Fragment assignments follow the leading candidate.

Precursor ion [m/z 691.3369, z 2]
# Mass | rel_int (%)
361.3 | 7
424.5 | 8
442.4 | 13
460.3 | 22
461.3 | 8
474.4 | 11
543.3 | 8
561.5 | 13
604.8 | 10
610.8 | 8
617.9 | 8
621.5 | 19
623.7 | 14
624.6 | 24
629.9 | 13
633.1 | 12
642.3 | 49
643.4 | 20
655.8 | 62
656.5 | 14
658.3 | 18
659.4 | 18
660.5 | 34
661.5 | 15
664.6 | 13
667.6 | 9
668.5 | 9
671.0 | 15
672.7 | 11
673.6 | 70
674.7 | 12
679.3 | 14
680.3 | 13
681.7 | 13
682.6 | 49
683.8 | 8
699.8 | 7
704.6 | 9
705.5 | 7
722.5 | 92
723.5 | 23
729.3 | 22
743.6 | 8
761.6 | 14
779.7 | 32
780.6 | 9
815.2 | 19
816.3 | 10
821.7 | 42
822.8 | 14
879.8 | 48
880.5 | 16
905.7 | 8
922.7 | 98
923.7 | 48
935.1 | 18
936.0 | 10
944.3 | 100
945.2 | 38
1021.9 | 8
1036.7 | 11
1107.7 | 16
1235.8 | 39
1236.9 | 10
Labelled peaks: {"361.3": "b4", "442.4": "b5-H2O", "460.3": "b5", "461.3": "b5 isotope", "474.4": "y4", "543.3": "b6-H2O", "561.5": "b6", "621.5": "y5", "660.5": "b7", "661.5": "b7 isotope", "682.6": "p-H2O++", "722.5": "y6", "723.5": "y6 isotope", "743.6": "b8-H2O", "761.6": "b8", "821.7": "y7", "822.8": "y7 isotope", "905.7": "y8-NH3", "922.7": "y8", "923.7": "y8 isotope", "1021.9": "y9", "1036.7": "b10", "1107.7": "b11", "1235.8": "b12", "1236.9": "b12 isotope"}
Possible sequences:
- GSTDVTVTM[Oxidation]QAQK (99%)
Modified residues: oxidation on M9 | Formula: C55H96N16O23S | Mass error: +2.7 ppm | Matched intensity: 44% | Backbone bonds with an ion: 9 of 12

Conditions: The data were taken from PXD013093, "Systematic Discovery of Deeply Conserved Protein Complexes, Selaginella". The sample analysed here came from Selaginella moellendorffii. Sample details: run type: fraction series; material: green tissue; extract: native protein extract, size exclusion chromatography; fraction: SEC fraction 03. The proteins were cleaved with trypsin. Instrument = Orbitrap Fusion Lumos. MS2 resolution: low (0.5 m/z tolerance).